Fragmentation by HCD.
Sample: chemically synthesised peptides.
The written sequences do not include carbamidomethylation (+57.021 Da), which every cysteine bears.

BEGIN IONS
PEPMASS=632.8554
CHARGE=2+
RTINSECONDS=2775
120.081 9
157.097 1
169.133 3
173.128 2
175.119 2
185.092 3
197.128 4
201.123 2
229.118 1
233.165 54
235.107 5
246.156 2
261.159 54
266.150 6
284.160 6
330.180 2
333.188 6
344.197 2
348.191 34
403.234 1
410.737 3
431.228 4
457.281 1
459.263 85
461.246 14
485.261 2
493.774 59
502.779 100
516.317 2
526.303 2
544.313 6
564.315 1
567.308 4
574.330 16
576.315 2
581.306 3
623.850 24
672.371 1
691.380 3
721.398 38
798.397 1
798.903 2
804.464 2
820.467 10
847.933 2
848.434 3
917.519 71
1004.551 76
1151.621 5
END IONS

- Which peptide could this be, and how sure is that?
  {"LFSPVFLQSAR": 0.99}

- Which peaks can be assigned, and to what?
  175.119 -> y1; 246.156 -> y2; 333.188 -> y3; 461.246 -> y4; 574.330 -> y5; 721.398 -> y6; 820.467 -> y7; 410.737 -> y7 2+; 917.519 -> y8; 459.263 -> y8 2+; 1004.551 -> y9; 502.779 -> y9 2+; 1151.621 -> y10; 576.315 -> y10 2+; 261.159 -> b2; 348.191 -> b3; 544.313 -> b5; 691.380 -> b6; 804.464 -> b7; 493.774 -> y9-H2O 2+; 567.308 -> y10-H2O 2+; 330.180 -> b3-H2O; 526.303 -> b5-H2O; 233.165 -> a2; 516.317 -> a5; 623.850 -> parent-H2O 2+; 157.097 -> int. SP-CO; 169.133 -> int. PV-CO; 185.092 -> int. SP; 197.128 -> int. PV; 235.107 -> int. FS; 266.150 -> int. SPV-H2O; 284.160 -> int. SPV; 344.197 -> int. PVF; 431.228 -> int. FSPV; 457.281 -> int. PVFL; 672.371 -> int. PVFLQS; 120.081 -> immonium F

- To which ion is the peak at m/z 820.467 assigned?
  m/z 820.467: y7, the last 7 residues (VFLQSAR), charge 1+.

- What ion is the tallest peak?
  m/z 502.779 corresponds to y9 2+, i.e. the last 9 residues (SPVFLQSAR), charge 2+.

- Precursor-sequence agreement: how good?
  The deviation from the calculated m/z of 632.8561 is -1.0 ppm.

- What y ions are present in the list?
  y1, y2, y3, y4, y5, y6, y7, y8, y9 and y10.